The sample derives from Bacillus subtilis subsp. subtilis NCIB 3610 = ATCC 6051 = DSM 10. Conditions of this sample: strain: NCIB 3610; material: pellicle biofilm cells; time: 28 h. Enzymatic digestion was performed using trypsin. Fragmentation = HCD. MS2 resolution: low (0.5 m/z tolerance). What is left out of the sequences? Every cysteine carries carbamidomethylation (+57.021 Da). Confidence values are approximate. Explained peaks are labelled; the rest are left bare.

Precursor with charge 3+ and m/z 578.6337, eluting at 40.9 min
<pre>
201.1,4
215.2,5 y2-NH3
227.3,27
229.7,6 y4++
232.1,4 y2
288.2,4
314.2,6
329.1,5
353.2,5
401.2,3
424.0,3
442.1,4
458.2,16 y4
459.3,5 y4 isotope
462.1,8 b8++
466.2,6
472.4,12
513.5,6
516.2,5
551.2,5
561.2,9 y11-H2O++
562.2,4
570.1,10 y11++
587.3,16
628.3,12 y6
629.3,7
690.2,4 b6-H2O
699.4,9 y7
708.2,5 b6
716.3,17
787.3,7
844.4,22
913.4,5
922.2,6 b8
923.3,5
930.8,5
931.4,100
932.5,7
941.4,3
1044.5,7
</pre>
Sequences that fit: {"EQHEALVDIAGLPEGR": 0.90}
Modified residues: none
Molecular formula: C74H120N22O26
Error: +2.8 ppm
Backbone bonds with an ion: 7 of 15
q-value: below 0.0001
Protein: Acetoin utilization protein AcuA (acuA, P39065)
Position in protein: 47-62
Protein's organism: Bacillus subtilis
Precursor neutral mass: 1732.879 Da